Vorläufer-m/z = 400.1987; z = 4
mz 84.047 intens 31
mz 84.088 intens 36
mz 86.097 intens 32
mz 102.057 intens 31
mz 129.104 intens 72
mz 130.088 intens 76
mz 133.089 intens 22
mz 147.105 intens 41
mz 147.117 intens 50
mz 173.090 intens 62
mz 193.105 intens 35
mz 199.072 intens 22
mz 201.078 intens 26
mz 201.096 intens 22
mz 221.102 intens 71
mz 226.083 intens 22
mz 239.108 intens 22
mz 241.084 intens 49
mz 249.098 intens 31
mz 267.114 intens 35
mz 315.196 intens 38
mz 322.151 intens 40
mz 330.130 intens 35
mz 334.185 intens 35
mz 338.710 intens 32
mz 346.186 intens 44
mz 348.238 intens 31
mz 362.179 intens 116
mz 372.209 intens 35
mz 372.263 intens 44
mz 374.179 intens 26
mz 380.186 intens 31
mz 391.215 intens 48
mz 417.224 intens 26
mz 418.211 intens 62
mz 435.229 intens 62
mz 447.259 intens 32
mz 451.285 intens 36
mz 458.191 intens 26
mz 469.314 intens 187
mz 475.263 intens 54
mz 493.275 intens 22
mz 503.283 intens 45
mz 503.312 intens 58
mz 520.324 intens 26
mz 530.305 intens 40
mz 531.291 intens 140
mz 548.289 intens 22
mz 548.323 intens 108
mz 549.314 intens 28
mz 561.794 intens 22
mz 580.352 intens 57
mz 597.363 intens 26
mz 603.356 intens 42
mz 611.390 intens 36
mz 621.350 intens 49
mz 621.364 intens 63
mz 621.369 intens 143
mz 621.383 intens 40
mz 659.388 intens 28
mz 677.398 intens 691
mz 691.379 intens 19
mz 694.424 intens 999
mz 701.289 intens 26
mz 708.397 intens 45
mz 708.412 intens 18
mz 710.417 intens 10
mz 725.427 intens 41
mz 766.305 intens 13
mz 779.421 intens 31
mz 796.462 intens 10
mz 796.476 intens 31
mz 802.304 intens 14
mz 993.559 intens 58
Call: AEEQENTAQQPPKK (0.90)
Modified residues: none | Molecular formula: C66H108N20O26 | Bond coverage: 7 of 13 | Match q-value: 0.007 | Protein match: Flagellar protein FliL (fliL, A0AB37V1A8) | Location: 2-15
Peaks accounted for:
372.263,y3 +PKK
469.314,y4 +P
597.363,y5 +Q
725.427,y6 +Q
796.462,y7 +A
330.130,b3 +AEE
458.191,b4 +Q
129.104,y1-H2O
130.088,y1-NH3
580.352,y5-NH3
708.397,y6-NH3
993.559,y9-H2O
561.794,y10-H2O++
173.090,a2

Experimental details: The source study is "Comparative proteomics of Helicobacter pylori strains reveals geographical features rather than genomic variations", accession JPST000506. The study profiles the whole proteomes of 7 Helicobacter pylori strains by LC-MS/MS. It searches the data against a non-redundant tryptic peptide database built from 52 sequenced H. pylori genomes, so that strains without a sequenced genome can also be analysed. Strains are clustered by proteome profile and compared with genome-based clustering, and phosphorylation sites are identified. Conditions of this sample: organism: Helicobacter pylori. Enzymatic digestion was performed using trypsin.